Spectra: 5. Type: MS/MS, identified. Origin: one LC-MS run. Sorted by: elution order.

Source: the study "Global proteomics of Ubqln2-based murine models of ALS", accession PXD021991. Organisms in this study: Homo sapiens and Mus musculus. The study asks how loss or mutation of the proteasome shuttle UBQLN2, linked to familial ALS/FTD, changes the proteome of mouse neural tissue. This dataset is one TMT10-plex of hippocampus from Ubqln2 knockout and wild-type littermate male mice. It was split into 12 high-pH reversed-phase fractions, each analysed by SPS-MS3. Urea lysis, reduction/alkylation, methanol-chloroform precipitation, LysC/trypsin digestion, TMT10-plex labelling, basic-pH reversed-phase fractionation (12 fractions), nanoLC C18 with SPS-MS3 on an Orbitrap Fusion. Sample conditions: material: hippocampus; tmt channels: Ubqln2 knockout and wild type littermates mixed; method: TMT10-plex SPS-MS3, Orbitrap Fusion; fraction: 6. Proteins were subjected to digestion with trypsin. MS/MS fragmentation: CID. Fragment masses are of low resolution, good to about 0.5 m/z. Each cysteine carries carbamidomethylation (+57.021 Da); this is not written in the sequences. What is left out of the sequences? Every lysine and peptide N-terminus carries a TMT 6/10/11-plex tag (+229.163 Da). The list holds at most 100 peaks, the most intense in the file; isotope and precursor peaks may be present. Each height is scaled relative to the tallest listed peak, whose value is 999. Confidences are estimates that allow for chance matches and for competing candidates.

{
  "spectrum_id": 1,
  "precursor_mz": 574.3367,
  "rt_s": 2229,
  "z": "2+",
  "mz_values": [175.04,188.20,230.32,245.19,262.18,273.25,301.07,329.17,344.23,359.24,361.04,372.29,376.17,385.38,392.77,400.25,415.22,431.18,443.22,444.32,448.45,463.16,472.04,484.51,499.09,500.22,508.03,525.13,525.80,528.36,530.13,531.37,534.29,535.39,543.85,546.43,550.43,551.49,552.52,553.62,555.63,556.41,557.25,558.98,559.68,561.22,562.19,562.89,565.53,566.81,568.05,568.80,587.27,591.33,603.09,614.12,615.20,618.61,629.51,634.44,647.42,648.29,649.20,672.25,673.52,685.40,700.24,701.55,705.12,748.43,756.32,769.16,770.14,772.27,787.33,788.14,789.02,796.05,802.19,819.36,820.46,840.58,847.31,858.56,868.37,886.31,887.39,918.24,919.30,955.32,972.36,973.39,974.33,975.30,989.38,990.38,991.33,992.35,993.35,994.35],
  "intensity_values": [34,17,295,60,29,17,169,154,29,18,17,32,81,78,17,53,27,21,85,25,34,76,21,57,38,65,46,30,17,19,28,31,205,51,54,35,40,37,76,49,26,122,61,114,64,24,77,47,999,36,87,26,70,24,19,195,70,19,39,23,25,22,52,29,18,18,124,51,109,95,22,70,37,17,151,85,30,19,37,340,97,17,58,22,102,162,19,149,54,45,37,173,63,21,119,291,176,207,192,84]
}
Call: VNGSLSVSR - 0.99
Modified residues: only the fixed ones
Matched intensity: 40%
Annotation: precursor-18^2 (565.53) | y8 (819.36) | b8 (973.39) | a1 (301.07) | b7 (886.31) | b1 (329.17) | b6 (787.33) | b5 (700.24) | y7 (705.12) | b7-18 (868.37) | y8 iso1 (820.46) | b2 (443.22) | b6 iso1 (788.14) | b4 (587.27) | b3 (500.22) | b8 iso1 (974.33) | b8-18 (955.32) | y1 (175.04) | y2 (262.18) | a2 (415.22) | b2 iso1 (444.32) | y5 (561.22) | y4-17 (431.18) | b7 iso1 (887.39)

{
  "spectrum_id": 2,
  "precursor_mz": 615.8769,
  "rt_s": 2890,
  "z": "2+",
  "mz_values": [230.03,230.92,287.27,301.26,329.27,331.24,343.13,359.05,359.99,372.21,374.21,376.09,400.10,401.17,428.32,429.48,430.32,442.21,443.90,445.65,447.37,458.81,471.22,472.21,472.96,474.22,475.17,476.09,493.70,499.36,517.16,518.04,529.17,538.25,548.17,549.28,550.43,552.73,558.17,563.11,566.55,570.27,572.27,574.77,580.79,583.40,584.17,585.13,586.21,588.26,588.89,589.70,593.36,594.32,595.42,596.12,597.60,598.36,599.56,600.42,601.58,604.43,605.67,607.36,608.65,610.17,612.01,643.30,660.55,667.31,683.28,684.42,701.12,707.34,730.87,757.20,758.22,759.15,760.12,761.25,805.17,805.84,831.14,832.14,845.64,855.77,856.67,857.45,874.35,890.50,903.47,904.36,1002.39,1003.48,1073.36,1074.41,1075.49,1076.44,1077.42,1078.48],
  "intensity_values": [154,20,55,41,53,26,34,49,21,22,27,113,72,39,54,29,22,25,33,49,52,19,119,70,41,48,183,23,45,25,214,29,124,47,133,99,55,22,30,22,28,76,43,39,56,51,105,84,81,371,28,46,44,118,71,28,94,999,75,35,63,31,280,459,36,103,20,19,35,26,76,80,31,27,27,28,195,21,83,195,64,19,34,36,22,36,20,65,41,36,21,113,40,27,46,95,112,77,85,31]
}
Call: GLAPDTAK - 0.90
Modified residues: only the fixed ones
Matched intensity: 8%
Annotation: y3 (548.17) | b3 (471.22) | y1 (376.09) | y5 (760.12) | b5 (683.28) | b2 (400.10) | y1-17 (359.05)

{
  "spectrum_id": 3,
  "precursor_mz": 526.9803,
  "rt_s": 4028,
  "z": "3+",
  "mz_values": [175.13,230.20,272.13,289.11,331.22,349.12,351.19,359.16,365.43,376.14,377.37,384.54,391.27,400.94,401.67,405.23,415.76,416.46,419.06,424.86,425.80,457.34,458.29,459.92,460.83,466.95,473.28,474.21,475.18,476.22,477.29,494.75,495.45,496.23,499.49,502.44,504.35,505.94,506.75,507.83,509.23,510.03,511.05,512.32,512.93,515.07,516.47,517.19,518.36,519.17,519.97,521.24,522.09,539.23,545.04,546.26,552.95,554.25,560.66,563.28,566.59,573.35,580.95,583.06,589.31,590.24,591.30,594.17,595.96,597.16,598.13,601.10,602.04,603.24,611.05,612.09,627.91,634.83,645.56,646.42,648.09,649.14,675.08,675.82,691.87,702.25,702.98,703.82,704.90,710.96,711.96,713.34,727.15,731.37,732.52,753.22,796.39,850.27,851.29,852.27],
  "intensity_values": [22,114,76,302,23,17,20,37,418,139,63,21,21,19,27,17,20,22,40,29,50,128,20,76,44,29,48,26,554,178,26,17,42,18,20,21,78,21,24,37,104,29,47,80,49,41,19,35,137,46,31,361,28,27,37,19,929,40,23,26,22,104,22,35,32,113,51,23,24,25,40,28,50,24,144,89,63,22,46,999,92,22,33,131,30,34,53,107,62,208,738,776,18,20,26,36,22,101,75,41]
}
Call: ETLRPYDVK - 0.99
Modified residues: only the fixed ones
Matched intensity: 31%
Annotation: b7^2 (552.95) | y2 (475.18) | b4^2 (365.43) | precursor-18^3 (521.24) | y2 iso1 (476.22) | y8^2 (611.05) | y1 (376.14) | y3 (590.24) | y5 (850.27) | y3 iso1 (591.30)

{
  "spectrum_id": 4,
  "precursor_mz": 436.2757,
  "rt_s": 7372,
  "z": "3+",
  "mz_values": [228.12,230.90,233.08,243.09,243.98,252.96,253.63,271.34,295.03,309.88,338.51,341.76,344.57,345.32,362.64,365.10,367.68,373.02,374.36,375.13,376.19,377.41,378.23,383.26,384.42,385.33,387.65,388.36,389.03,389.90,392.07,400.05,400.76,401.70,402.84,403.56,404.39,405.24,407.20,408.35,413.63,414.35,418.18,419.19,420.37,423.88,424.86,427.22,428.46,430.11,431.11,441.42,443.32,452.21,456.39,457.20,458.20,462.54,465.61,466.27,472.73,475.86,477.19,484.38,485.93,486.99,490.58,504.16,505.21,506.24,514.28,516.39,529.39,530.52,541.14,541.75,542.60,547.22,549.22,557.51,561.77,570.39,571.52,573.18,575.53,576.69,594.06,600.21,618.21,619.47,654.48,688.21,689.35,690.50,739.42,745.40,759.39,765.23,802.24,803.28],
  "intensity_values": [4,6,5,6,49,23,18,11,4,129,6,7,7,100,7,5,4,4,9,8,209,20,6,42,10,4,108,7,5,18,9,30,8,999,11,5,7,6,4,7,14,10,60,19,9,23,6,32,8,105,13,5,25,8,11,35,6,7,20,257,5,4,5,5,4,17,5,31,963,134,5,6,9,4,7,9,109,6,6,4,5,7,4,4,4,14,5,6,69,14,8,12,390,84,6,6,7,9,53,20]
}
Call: LAQFIEK - 0.98
Modified residues: only the fixed ones
Matched intensity: 77%
Annotation: b5^2 (401.70) | y2 (505.21) | b4 (689.35) | b6^2 (466.27) | y1 (376.19) | y2 iso1 (506.24) | y3^2 (309.88) | precursor-18^3 (430.11) | b4^2 (345.32) | b4 iso1 (690.50) | y3 (618.21) | b5 (802.24) | y4^2 (383.26) | b6-18^2 (457.20) | b5 iso1 (803.28)

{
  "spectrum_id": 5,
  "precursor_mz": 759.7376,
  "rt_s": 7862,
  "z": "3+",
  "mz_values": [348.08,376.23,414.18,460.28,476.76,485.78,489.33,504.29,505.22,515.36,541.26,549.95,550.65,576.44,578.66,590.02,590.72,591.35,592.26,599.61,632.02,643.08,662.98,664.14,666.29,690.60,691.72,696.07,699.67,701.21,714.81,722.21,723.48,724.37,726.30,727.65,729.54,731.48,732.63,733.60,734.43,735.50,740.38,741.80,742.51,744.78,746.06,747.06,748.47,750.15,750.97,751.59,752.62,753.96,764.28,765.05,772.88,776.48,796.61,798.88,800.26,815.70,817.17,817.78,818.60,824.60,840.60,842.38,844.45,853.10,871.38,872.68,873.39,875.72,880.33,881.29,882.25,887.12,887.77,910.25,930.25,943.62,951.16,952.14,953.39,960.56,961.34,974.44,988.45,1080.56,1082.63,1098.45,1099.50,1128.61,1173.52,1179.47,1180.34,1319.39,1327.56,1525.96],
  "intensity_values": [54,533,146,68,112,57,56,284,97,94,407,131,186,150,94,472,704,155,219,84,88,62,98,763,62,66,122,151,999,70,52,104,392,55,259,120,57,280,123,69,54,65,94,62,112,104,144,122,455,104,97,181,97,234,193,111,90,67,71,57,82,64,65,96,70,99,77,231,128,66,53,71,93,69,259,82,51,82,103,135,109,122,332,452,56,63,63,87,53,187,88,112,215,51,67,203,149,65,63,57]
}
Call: AITPNPEQVFAECSQK - 0.99
Modified residues: only the fixed ones
Matched intensity: 44%
Annotation: b11^2 (699.67) | b10^2 (664.14) | b9^2 (590.72) | y1 (376.23) | b8^2 (541.26) | y6 or b15^2 (951.16) | y2 (504.29) | b5 (726.30) | y5 (880.33) | precursor-18^3 (753.96) | b9 (1179.47) | b12^2 (764.28) | b8 (1080.56) | y3 (591.35) | b9 iso1 (1180.34) | b2 (414.18) | y7^2 (549.95) | y10^2 (727.65) | y7 (1098.45) | b14^2 (887.77) | y2 iso1 (505.22) | b3 (515.36) | y8^2 (599.61) | y5 iso1 (881.29) | y11^2 (776.48)